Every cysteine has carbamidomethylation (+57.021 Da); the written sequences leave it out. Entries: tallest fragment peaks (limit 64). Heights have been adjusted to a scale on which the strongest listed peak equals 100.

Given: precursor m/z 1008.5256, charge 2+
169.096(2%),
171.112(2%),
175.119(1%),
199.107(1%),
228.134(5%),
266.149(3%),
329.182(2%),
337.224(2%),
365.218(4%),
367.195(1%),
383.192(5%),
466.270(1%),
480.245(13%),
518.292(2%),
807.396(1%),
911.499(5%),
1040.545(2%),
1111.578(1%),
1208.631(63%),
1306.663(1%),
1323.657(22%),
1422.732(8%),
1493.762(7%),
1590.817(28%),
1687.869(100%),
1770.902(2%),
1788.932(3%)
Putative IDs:
1. VQTPPAVDPAEFFVLTER (prob. 0.99)
Chemical formula: C93H142N22O28
Calculated mass: 2015.0364 Da
Precursor error: +0.1 ppm
Bonds covered: 12 of 17
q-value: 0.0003
Taxon: Mus musculus
Order taken from the database: V1-Q2, F12-V14, L15-E17
Annotated peaks: internal PA 169.096 | internal AV 171.112 | y_1 175.119 | internal TP 199.107 | b_2 228.134 | internal PPA 266.149 | b_3 329.182 | internal PPAV 365.218 | internal TPPA 367.195 | internal PAVD 383.192 | internal PPAVD 480.245 | y_4 518.292 | y_7 911.499 | y_8 1040.545 | y_9 1111.578 | y_10 1208.631 | y_11 1323.657 | y_12 1422.732 | y_13 1493.762 | y_14 1590.817 | y_15 1687.869 | y_16-H2O 1770.902 | y_16 1788.932

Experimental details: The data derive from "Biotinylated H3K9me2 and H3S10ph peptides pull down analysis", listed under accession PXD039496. Biological source: Mus musculus. Recorded for this sample: strain: EGFP-SSC cell line; material: spermatogonial stem cell lysate; time: 48 h differentiation co-culture; extract: biotin-streptavidin peptide pull-down, on-bead digest. The digestion used trypsin. Instrument | Orbitrap Fusion Lumos. Charge deconvolution was applied to those fragments whose charge was readable.